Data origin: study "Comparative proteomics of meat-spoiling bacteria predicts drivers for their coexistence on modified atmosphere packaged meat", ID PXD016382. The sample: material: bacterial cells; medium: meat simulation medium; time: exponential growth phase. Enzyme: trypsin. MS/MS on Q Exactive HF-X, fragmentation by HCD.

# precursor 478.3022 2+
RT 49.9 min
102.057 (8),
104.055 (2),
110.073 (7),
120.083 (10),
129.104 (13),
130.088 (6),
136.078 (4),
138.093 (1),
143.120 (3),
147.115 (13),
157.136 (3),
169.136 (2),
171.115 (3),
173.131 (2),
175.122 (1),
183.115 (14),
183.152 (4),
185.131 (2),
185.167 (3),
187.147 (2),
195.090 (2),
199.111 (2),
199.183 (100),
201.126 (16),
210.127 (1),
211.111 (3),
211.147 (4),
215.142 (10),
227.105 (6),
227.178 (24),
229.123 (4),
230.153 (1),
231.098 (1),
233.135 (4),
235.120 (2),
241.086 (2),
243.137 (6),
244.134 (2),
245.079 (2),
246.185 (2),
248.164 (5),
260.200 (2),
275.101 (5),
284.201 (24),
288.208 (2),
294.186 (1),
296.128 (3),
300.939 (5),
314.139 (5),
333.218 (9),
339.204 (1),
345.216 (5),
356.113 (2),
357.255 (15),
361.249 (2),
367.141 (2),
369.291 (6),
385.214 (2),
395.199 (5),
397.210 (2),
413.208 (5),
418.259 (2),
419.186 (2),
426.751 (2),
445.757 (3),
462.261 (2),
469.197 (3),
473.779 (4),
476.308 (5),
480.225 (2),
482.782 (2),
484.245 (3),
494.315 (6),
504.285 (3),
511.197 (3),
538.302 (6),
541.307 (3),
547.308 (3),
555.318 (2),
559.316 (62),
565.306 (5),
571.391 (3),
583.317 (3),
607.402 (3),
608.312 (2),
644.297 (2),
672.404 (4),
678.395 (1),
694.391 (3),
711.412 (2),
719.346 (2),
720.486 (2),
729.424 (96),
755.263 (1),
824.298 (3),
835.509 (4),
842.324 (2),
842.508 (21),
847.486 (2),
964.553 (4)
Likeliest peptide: LLGLPESVK
Probability correct: 99%
PTMs: none
Precursor error: +15.5 ppm
Share of listed intensity explained: 62%
Source protein: ParB/RepB/Spo0J family partition protein (RAK27_13050, A0AAW9K135)
Residues: 169-177
Peak labels:
mz,ion
102.057,imm(E)
129.104,y1-H2O
130.088,y1-NH3
143.120,int. LG-CO
147.115,y1
171.115,int. LG
183.152,int. LP-CO
199.111,int. PE-CO
199.183,a2
211.147,int. LP
227.105,int. PE
227.178,b2
246.185,y2
284.201,b3
296.128,int. PES-H2O
314.139,int. PES
333.218,y3
413.208,int. PESV
462.261,y4
541.307,y5-H2O
559.316,y5
672.404,y6
711.412,y7-H2O
729.424,y7
842.508,y8
Likely also present: EVLEEDLIHPLK, 3+, precursor 478.94. Ions: b2 229.123, y2 260.200, y3 357.255, y4 494.315, y5 607.402, y6 720.486, y7 835.509, y8 964.553